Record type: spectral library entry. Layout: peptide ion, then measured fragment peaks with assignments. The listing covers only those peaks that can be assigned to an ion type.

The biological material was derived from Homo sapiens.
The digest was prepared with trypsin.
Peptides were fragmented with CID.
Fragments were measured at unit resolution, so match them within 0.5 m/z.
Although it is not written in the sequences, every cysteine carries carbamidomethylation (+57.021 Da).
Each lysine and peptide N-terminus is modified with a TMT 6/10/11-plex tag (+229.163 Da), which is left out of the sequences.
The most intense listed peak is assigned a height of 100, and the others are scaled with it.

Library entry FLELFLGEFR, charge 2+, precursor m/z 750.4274
322.2 64 y2
349.1 9 a1
490.2 25 b2
491.2 11 b2 isotope
508.2 12 y4
591.4 10 a3
603.3 10 y5-H2O
619.4 70 b3
621.2 11 y5
714.2 19 b4-H2O
715.3 11 b4-H2O isotope
732.3 100 b4
733.4 36 b4 isotope
741.4 56 p-H2O++
768.3 16 y6
879.4 38 b5
881.5 46 y7
882.5 11 y7 isotope
992.5 44 b6
1010.4 27 y8
1011.3 9 y8 isotope
1123.4 29 y9
1150.6 8 a8
1178.7 82 b8
Conf.: firm, 99%

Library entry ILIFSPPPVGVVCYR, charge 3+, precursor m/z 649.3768
569.3 7 b3
572.6 100 y10++
597.1 10 y4
616.0 19 y11++
696.4 5 y5
716.5 8 b4
785.4 17 b5-H2O
803.4 60 b5
949.4 5 y8
1046.4 9 y9
1047.3 7 y9 isotope
Conf.: firm, 99%

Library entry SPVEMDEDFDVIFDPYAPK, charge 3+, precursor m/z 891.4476
376.2 25 y1
403.0 17 y5++
473.3 100 y2
474.2 16 y2 isotope
513.2 7 b3
544.3 13 y3
590.5 11 y8++
707.2 10 y4
708.1 6 y4 isotope
747.4 54 b11++
803.6 32 b12++
804.3 87 y5
805.5 16 y5 isotope
877.2 16 b13++
919.4 31 y6
983.4 8 b15++
999.4 6 b7-H2O
1049.6 13 y7-NH3
1066.7 34 y7
1100.8 85 b17++
1132.4 6 b8
1149.0 13 b18++
1179.6 6 y8
1394.6 6 b10
1493.7 14 b11
1494.8 7 b11 isotope
1606.7 9 b12
1868.9 21 b14
1869.8 10 b14 isotope
Conf.: firm, 99%